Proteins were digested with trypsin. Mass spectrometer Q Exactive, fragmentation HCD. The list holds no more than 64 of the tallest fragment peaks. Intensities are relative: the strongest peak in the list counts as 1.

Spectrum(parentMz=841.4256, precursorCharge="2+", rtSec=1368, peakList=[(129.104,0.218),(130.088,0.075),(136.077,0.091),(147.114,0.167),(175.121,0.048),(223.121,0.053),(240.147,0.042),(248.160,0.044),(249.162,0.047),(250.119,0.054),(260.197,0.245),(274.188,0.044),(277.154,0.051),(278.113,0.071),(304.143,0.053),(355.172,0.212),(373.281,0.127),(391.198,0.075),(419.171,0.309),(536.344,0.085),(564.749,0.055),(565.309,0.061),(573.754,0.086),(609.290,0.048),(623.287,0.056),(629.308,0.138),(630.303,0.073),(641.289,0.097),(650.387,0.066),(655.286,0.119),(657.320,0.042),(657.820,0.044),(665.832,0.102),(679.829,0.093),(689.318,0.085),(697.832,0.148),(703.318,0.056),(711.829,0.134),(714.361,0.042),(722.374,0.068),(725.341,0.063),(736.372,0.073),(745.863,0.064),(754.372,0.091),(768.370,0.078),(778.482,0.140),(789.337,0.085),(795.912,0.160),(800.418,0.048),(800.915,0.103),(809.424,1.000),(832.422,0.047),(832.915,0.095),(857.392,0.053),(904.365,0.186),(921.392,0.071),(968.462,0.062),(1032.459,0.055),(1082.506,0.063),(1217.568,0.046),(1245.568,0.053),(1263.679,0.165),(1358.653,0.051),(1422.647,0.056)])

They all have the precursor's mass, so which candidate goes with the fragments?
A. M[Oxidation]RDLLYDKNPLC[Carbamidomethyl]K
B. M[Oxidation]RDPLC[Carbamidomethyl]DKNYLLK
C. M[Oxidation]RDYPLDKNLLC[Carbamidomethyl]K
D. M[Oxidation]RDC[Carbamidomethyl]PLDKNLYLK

The answer is B, M[Oxidation]RDPLC[Carbamidomethyl]DKNYLLK. Matches among the b and y ions: 5 for A, 18 for B, 5 for C and 16 for D.

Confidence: confident
Peak labels: {"precursor-CH4SO(2+)": 809.42, "b3": 419.17, "y2": 260.20, "y1-H2O": 129.10, "b3-CH4SO": 355.17, "b7": 904.37, "y1": 147.11, "y10": 1263.68, "y6": 778.48, "b5": 629.31, "b11(2+)": 711.83, "y3": 373.28, "b10(2+)": 655.29, "precursor-NH3(2+)": 832.92, "imm. Y": 136.08, "b9(2+)": 573.75, "b6": 789.34, "y4": 536.34, "b12(2+)": 768.37, "internal NYL": 391.20, "y1-NH3": 130.09, "internal NY": 278.11, "y5": 650.39, "b6-CH4SO": 725.34, "b9-CH4SO": 1082.51, "b8-CH4SO": 968.46, "b5-CH4SO": 565.31, "b11": 1422.65, "b11-NH3(2+)": 703.32, "b9-H2O(2+)": 564.75, "b8": 1032.46, "internal NY-CO": 250.12, "b10-CH4SO": 1245.57, "b2": 304.14, "b11-CH4SO": 1358.65, "internal YL": 277.15, "precursor-H2O(2+)": 832.42, "b2-CH4SO": 240.15}